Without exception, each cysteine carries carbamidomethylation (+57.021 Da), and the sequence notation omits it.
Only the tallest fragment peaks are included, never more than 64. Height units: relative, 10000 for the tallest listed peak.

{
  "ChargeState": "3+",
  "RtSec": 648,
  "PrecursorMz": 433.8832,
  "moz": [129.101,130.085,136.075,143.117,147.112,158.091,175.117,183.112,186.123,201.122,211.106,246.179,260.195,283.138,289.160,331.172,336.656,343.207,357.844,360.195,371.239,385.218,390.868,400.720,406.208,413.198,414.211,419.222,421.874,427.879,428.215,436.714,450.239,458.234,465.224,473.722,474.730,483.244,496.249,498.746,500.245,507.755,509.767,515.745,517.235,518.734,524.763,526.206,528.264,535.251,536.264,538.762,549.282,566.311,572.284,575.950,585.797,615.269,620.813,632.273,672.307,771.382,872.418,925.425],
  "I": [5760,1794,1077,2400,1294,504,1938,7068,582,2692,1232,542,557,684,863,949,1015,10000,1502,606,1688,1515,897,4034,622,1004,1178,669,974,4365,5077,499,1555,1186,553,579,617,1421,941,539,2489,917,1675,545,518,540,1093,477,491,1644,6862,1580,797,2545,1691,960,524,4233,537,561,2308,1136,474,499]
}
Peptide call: EVGDKVHECVK [99%]
Monoisotopic mass: 1298.6289 Da
Matched intensity: 40%
Bond coverage: 10 of 10
Residues whose order the peaks leave open: none
Labelled peaks: 129.101: y1-H2O; 130.085: y1-NH3; 147.112: y1; 201.122: a2; 211.106: b2-H2O; 246.179: y2; 336.656: y5++; 357.844: y9+++; 390.868: y10+++; 406.208: y3; 427.879: p-H2O+++; 428.215: p-H2O+++ iso1; 450.239: y7++; 498.746: y8-H2O++; 507.755: y8++; 517.235: y4-H2O; 526.206: internal VHEC; 535.251: y4; 536.264: y9++; 585.797: y10++; 672.307: y5; 771.382: y6

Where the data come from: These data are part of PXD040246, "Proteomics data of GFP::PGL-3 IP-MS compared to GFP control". The analysed material came from Caenorhabditis elegans. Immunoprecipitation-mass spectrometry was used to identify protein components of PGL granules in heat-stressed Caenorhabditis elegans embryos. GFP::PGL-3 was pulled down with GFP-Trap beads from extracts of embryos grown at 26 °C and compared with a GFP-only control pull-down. Recorded for this sample: material: embryos; treatment: heat stress (26 °C); extract: GFP-Trap immunoprecipitation. Digestion enzyme: trypsin. The measurements used Orbitrap Exploris 480 as the mass spectrometer and HCD for fragmentation.